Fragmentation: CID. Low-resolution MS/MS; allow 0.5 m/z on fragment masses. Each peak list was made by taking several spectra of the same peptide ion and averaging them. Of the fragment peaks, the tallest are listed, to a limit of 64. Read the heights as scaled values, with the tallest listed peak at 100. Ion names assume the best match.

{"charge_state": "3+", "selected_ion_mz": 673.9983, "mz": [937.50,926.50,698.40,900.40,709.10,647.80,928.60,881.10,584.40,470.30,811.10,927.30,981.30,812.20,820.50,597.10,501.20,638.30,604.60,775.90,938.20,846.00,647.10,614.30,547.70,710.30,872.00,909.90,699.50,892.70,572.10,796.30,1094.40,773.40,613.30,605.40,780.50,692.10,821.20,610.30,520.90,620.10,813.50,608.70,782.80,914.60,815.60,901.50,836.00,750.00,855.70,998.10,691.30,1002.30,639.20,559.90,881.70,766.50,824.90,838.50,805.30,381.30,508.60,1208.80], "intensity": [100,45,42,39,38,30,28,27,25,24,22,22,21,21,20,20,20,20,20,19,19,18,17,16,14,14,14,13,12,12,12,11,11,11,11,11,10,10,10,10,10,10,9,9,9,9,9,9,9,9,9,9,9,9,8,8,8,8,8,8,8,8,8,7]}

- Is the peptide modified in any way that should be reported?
  Yes, the peptide bears carbamidomethylation on C3.

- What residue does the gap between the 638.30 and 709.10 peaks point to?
  The step is 70.80; alanine (A) has residue mass 71.04 and matches it.

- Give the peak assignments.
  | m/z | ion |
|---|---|
| 470.30 | y4 |
| 698.40 | y6 +NN |
| 926.50 | y8 +DL |
| 613.30 | y11++ +GQL |
| 692.10 | y13++ +AS |
| 820.50 | y16++ +ADA |
| 900.40 | y17++ +C(cam) |
| 638.30 | b6 |
| 709.10 | b7 +A |
| 796.30 | b8 +S |
| 981.30 | b10 +GQ |
| 1094.40 | b11 +L |
| 547.70 | b11++ |
| 881.10 | b17++ |
| 937.50 | b18++ +I |
| 872.00 | b17-H2O++ |
| 928.60 | b18-H2O++ |
| 584.40 | y5 or y10++ |
| 647.80 | y12-H2O++ or y12-NH3++ |
| 775.90 | b15++ or y15-H2O++ |
| 639.20 | b6 M+1 |
| 699.50 | y6 M+1 |

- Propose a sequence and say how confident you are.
  1. GYC(cam)ADAASGQLDLNNPLIK: 99%

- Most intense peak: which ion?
  The peak at m/z 937.50 belongs to b18++, i.e. the first 18 residues (GYCADAASGQLDLNNPLI), charge 2+.

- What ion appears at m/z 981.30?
  At m/z 981.30: b10, corresponding to the first 10 residues (GYCADAASGQ), charge 1+.

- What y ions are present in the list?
  y4, y6, y8, y11, y13, y16 and y17.